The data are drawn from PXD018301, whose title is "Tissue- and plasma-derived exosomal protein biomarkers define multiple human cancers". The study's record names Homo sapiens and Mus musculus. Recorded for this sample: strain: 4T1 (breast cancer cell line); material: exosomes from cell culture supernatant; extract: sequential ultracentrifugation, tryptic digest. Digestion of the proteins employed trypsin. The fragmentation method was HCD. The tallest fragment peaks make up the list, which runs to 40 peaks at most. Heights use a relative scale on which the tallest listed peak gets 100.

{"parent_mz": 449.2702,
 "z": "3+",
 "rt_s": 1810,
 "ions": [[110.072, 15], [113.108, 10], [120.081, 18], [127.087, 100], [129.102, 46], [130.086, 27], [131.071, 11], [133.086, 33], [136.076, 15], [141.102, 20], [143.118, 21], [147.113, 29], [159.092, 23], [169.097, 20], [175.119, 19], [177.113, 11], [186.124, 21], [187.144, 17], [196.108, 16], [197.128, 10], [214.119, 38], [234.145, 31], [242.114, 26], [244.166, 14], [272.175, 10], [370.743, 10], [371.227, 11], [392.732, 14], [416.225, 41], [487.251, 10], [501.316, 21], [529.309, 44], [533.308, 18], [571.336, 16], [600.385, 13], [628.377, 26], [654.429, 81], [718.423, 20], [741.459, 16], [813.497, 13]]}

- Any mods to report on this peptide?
  Reportable modification: yes; carbamidomethylation on K7.

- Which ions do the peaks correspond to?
  y1: 147.113
y2: 234.145
y4: 533.308
y5: 718.423
b4: 416.225
b5: 529.309
b6: 628.377
b7: 813.497
y1-H2O: 129.102
y1-NH3: 130.086
a5: 501.316
a6: 600.385
imm. W: 159.092

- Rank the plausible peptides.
  RATSIVK[Carbamidomethyl]WISK - 90%

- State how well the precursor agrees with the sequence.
  m/z calculated: 449.2699. Resulting error: +0.7 ppm.

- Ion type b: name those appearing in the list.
  b4, b5, b6 and b7.

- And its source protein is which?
  Alpha-2-macroglobulin (A2M, Q7SIH1, Bos taurus), residues 1267 to 1277.